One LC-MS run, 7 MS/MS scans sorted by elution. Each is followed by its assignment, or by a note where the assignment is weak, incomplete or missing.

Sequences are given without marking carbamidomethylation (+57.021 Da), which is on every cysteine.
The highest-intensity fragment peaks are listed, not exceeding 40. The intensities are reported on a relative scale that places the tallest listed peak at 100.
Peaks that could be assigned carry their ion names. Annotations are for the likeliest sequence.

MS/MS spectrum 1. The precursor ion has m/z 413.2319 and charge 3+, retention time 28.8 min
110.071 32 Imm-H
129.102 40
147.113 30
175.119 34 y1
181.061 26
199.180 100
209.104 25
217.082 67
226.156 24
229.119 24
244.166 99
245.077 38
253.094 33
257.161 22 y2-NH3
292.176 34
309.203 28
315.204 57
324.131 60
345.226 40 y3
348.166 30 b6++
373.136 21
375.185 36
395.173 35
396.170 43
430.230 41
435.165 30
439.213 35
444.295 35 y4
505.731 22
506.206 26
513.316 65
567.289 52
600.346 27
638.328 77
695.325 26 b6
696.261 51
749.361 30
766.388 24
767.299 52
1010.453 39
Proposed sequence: NRHTADVVAVR (very likely, 90%)
Monoisotopic mass: 1236.6687 Da
Matched intensity: 14%
Cleavages seen: 4 of 10
Protein match: Endoribonuclease MazF4 (mazF4, P9WII5)
Location: 30-40
Organism: Mycobacterium tuberculosis
Probable co-eluting peptide: IIDEQAHDAPK, charge 3, m/z 412.88; its peaks: y1 (147.113), y2 (244.166), y3 (315.204), y4 (430.230), y5 (567.289), y6 (638.328), y7 (766.388), y9 (1010.453)

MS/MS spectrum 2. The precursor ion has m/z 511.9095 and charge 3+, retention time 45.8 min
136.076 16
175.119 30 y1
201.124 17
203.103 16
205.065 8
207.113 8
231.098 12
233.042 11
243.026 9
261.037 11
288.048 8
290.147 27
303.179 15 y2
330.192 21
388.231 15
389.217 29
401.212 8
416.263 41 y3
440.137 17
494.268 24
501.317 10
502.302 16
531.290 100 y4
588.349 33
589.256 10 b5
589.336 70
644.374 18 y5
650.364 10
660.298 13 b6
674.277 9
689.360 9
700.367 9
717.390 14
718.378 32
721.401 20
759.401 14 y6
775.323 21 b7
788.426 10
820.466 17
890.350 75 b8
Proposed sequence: TDRTDADDLDLQR (near certain, 99%)
Monoisotopic mass: 1532.7067 Da
Matched intensity: 40%
Cleavages seen: 8 of 12
Protein match: SecB-like chaperone Rv1957 (secBL, P95257)
Location: 2-14
Organism: Mycobacterium tuberculosis

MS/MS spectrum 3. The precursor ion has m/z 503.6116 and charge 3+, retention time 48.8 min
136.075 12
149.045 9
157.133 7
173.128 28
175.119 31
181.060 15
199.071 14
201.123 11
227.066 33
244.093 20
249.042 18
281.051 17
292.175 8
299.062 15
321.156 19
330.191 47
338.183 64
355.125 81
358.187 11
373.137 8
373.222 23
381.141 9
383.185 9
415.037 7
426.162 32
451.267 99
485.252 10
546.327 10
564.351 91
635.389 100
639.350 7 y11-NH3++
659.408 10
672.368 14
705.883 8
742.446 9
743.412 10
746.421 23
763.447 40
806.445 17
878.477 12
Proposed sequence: VDQLQHATEALRK (toss-up, 60%)
Probable co-eluting peptide: EDQALIYR, charge 2, m/z 504.26; its peaks: y1 (175.119), y2 (338.183), b3 (373.137), y3 (451.267), y4 (564.351), y5 (635.389), y6 (763.447), y7 (878.477)

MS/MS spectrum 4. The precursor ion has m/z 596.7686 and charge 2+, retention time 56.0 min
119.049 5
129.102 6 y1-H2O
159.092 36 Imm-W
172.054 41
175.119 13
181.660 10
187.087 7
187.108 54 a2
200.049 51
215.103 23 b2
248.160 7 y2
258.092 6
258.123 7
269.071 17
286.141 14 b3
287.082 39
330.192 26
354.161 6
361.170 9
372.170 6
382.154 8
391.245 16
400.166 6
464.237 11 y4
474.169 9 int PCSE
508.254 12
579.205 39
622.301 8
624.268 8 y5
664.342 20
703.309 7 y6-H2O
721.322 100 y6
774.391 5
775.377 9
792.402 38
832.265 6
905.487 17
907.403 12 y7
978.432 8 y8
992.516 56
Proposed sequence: DVAWPCSETK (near certain, 99%)
Monoisotopic mass: 1191.5230 Da
Matched intensity: 38%
Cleavages seen: 6 of 9
Protein match: Phosphoenolpyruvate carboxykinase [GTP] (pckG, P9WIH3)
Location: 193-202
Organism: Mycobacterium tuberculosis

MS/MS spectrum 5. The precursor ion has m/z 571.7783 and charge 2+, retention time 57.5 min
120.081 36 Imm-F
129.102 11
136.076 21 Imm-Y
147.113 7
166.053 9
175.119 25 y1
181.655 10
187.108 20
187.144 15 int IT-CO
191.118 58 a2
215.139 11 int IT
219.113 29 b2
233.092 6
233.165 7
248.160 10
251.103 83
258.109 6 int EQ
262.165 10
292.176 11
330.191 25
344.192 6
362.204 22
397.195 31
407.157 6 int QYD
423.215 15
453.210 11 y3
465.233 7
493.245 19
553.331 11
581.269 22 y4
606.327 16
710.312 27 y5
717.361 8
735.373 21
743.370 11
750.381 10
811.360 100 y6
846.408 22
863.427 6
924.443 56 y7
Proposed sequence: AFITEQYDR (near certain, 99%)
Monoisotopic mass: 1141.5404 Da
Matched intensity: 51%
Cleavages seen: 6 of 8
Protein match: Phosphoribosylformylglycinamidine synthase subunit PurL (purL, P9WHL7)
Location: 447-455
Organism: Mycobacterium tuberculosis

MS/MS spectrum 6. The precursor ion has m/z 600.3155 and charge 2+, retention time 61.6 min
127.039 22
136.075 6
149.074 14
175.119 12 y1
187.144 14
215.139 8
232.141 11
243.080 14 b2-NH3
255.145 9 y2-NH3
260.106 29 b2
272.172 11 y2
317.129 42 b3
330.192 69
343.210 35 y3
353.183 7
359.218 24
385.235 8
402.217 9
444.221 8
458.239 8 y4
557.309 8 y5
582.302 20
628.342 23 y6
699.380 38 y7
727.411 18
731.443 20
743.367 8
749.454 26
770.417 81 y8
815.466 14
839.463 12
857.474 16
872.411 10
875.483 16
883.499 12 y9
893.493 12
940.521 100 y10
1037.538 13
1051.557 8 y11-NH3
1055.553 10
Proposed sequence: MQGIAAAVDAPR (near certain, 99%)
Monoisotopic mass: 1198.6128 Da
Matched intensity: 52%
Cleavages seen: 10 of 11
Protein match: Arginine deiminase (arcA, P9WQ05)
Location: 85-96
Organism: Mycobacterium tuberculosis

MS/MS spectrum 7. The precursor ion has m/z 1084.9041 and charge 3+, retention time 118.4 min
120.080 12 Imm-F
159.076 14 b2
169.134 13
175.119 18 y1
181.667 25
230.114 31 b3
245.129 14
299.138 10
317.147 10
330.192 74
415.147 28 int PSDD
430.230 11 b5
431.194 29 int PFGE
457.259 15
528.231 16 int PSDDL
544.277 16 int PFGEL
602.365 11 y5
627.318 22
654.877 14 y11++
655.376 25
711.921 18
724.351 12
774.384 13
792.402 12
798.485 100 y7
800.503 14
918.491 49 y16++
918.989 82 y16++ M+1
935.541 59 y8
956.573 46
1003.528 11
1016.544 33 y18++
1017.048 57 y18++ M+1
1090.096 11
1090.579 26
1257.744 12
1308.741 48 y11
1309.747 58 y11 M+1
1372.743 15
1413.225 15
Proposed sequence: TGALSPFGELTFPVPSDDLPYIHPVTVINR (very likely, 90%)
Monoisotopic mass: 3251.6867 Da
Matched intensity: 63%
Cleavages seen: 10 of 29
Protein match: Uncharacterized protein (Rv0863, I6XWF9)
Location: 64-93
Organism: Mycobacterium tuberculosis

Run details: organism=Mycobacterium tuberculosis H37Rv. Digested with trypsin. Spectrometer: Orbitrap Eclipse.